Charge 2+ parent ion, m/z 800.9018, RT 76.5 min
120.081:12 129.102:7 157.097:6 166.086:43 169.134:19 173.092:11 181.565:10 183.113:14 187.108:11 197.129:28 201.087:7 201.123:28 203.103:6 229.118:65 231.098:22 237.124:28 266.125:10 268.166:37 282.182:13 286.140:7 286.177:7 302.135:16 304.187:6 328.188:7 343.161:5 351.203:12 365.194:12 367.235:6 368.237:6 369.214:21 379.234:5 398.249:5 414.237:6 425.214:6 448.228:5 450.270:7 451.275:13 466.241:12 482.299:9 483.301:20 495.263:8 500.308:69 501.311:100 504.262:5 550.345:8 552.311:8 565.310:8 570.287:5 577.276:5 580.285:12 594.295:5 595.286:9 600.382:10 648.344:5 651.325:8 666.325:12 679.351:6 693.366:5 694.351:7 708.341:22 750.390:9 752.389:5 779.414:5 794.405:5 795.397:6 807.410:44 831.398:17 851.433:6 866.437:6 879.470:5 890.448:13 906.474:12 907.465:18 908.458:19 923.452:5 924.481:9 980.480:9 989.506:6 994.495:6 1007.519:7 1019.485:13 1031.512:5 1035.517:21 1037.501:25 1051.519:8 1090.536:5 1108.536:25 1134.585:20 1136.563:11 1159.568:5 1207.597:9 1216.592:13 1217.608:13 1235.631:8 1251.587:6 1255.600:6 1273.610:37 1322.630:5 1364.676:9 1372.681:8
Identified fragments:
166.086: y_1
237.124: y_2
831.398: y_7
1031.512: y_9
1159.568: y_11
580.285: y_11 2+
1216.592: y_12
1273.610: y_13
1372.681: y_14
229.118: b_2
328.188: b_3
570.287: b_7
907.465: b_10
1035.517: b_11
1134.585: b_12
1235.631: b_13
1364.676: b_14
1255.600: y_13-H2O
752.389: b_9-H2O
1217.608: b_13-H2O
201.123: a_2
879.470: a_10
1007.519: a_11
302.135: internal TEA
365.194: internal VHQ
466.241: internal TVHQ
120.081: immonium F
Suggested sequence: LDVGGGATVHQVTEAF
Certainty: very strong
Calculated monoisotopic mass: 1599.7893 Da | Mass error: -0.1 ppm | Cleavages seen: 12 of 15 | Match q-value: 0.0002 | Precursor neutral mass: 1599.789 Da

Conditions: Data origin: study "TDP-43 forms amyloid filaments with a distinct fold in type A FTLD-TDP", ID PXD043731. The analysed material came from Homo sapiens. The study determines cryo-EM structures of assembled TDP-43 filaments from prefrontal cortex of individuals with type A FTLD-TDP. Mass spectrometry of the sarkosyl-insoluble, pronase-treated filament fraction was used to identify post-translational modifications of assembled TDP-43. The two runs are STAGE-tip fractions of chymotryptic digests; there is no control group. Proteins were digested with chymotrypsin. Mass spectrometer: Orbitrap Eclipse. Fragmentation method: HCD.